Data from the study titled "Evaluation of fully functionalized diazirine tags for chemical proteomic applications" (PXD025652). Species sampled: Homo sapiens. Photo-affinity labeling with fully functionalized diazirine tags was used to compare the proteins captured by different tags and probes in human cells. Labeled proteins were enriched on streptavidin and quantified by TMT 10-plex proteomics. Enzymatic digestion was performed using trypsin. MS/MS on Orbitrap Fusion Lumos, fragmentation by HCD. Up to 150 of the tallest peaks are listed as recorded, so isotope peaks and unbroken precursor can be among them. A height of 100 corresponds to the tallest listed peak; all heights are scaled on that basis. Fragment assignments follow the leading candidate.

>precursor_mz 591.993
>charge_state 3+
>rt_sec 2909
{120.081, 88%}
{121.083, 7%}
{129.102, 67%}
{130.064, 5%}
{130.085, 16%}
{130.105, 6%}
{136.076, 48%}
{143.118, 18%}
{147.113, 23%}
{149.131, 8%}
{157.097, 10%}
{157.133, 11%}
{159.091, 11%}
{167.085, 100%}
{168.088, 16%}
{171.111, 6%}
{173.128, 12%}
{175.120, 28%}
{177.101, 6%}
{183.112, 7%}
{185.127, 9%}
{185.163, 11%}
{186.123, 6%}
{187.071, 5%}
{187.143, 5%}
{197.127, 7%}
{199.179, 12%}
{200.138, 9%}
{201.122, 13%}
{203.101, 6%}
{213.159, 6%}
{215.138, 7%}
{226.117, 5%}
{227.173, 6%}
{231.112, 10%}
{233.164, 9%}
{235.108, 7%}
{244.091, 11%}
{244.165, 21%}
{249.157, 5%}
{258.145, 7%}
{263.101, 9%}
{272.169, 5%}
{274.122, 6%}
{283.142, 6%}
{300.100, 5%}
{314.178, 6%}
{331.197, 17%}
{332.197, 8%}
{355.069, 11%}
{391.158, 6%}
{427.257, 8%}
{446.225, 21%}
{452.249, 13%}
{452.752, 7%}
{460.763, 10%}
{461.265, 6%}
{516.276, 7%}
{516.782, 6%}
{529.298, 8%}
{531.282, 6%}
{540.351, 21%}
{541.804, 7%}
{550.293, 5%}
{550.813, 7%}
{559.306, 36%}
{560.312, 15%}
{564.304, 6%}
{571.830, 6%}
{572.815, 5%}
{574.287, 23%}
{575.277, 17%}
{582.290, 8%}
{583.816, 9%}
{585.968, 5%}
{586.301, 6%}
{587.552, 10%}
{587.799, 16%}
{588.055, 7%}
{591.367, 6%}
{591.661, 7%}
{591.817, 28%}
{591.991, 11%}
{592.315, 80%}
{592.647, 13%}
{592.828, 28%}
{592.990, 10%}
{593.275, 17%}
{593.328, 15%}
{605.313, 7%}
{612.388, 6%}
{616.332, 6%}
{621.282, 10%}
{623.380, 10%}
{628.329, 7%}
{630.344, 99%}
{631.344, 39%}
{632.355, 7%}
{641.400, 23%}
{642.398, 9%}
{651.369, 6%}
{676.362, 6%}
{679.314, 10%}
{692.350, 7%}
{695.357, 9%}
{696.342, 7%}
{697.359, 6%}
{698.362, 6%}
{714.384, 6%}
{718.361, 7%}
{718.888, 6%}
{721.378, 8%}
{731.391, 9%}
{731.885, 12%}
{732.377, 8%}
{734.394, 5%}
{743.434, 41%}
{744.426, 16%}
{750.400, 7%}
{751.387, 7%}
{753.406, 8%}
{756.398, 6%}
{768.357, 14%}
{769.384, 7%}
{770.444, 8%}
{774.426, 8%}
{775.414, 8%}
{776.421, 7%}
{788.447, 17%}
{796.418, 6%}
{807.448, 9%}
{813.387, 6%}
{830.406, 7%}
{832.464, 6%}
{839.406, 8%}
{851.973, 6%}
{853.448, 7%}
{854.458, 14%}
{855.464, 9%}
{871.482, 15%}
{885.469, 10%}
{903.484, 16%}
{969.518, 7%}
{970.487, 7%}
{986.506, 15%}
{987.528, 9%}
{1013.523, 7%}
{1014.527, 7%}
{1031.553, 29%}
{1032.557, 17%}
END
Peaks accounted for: y(1) at 147.11, y(2) at 244.17, y(3) at 331.20, y(4) at 446.23, y(5) at 559.31, y(6) at 630.34, y(7) at 743.43, y(8) at 871.48, y(9) at 986.51, y(16)^2 at 851.97, b(4) at 314.18, b(6) at 540.35, b(7) at 641.40, b(9) at 903.48, b(9)^2 at 452.25, b(10) at 1031.55, b(10)^2 at 516.28, b(11)^2 at 572.82, y(1)-H2O at 129.10, y(1)-NH3 at 130.09, y(3)-H2O^2 at 157.10, y(8)-NH3 at 854.46, b(7)-H2O at 623.38, b(8)-H2O at 770.44, b(9)-H2O at 885.47, b(10)-H2O at 1013.52, b(10)-NH3 at 1014.53, b(11)-NH3^2 at 564.30, internal FDQ at 391.16, immonium F at 120.08, immonium F 13C at 121.08, y(1)-H2O 13C at 130.11, b(9)^2 13C at 452.75, b(10)^2 13C at 516.78, y(5) 13C at 560.31, y(6) 13C at 631.34, b(7) 13C at 642.40, y(8)-NH3 13C at 855.46, b(10) 13C at 1032.56
Leading candidate: AGGKILTFDQLALDSPK (confidence 99%)
Elemental formula: C80H132N20O25; Theoretical neutral mass: 1772.9672 Da; Explained intensity: 39%; Bond coverage: 13 of 16; Protein: Large ribosomal subunit protein eL18 (RPL18, Q07020); Position in protein: 116-132